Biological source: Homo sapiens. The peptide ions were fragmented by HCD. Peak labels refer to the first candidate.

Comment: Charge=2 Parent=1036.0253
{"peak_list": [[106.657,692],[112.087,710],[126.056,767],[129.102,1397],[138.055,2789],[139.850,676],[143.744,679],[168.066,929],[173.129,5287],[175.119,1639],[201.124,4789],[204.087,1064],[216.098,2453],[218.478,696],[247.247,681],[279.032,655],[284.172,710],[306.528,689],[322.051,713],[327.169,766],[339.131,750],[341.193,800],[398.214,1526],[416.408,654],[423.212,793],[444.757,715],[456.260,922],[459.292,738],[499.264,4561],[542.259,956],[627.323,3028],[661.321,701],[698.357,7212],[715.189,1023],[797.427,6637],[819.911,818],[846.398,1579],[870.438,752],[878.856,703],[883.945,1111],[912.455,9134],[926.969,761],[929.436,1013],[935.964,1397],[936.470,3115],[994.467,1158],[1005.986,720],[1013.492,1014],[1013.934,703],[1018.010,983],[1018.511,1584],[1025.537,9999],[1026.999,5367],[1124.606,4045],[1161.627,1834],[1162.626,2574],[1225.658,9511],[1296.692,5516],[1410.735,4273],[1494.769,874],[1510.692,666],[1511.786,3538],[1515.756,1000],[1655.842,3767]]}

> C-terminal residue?
Lysine (K).

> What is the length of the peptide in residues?
It has 21 residues.

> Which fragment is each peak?
m/z 129.102: y1-H2O
m/z 173.129: a2
m/z 201.124: b2
m/z 216.098: internal-SQ
m/z 284.172: y2
m/z 341.193: y3
m/z 398.214: y4
m/z 499.264: y5
m/z 542.259: b6-H2O
m/z 627.323: y6
m/z 661.321: b7
m/z 698.357: y7
m/z 797.427: y8
m/z 819.911: y17-NH3++
m/z 846.398: b9
m/z 883.945: y18-NH3++
m/z 912.455: y9
m/z 926.969: y19-H2O++
m/z 929.436: b10-H2O
m/z 935.964: y19++
m/z 936.470: y19++ iso1
m/z 1025.537: y10
m/z 1124.606: y11
m/z 1225.658: y12
m/z 1296.692: y13
m/z 1410.735: y14
m/z 1494.769: y15-NH3
m/z 1511.786: y15
m/z 1655.842: y17

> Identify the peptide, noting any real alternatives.
SLSQGSTNATVLDVAQTGGHK
How sure: firm